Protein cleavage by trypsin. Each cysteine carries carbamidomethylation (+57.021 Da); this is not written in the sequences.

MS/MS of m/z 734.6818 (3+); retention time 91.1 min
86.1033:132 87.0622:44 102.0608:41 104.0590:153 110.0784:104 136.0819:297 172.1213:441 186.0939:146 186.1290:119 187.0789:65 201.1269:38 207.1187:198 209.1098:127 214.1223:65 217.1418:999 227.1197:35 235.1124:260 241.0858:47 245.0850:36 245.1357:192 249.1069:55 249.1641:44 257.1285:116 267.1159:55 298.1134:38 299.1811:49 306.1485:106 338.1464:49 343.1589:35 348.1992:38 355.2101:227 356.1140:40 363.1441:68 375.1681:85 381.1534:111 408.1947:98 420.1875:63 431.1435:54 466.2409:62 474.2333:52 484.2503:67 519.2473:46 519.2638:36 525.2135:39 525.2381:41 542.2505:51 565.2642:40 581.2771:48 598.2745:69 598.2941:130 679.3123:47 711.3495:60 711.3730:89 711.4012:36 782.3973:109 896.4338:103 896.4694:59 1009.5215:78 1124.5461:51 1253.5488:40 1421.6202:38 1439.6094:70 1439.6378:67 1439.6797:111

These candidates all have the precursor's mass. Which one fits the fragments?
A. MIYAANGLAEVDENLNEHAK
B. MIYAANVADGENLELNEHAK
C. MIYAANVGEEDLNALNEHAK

MIYAANVGEEDLNALNEHAK, listed as C. Matches (b and y ions) = 6 for A, 7 for B and 11 for C.

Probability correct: 99%
What each peak is: 217.1418: a_2; 355.2101: y_3; 245.1357: b_2; 598.2941: y_5; 257.1285: internal AAN; 381.1534: internal NEH; 1439.6797: y_13; 782.3973: y_7; 306.1485: internal YAA; 408.1947: b_3; 711.3730: y_6; 1009.5215: y_9; 363.1441: internal NEH-H2O; 484.2503: y_4; 420.1875: internal YAAN; 466.2409: y_4-H2O; 711.3495: y_13-H2O²⁺; 896.4694: y_8; 431.1435: internal GEED; 1124.5461: y_10; 338.1464: internal EHA; 581.2771: y_5-NH3; 201.1269: y_2-NH3; 1421.6202: y_13-H2O; 343.1589: internal DLN; 227.1197: b_2-H2O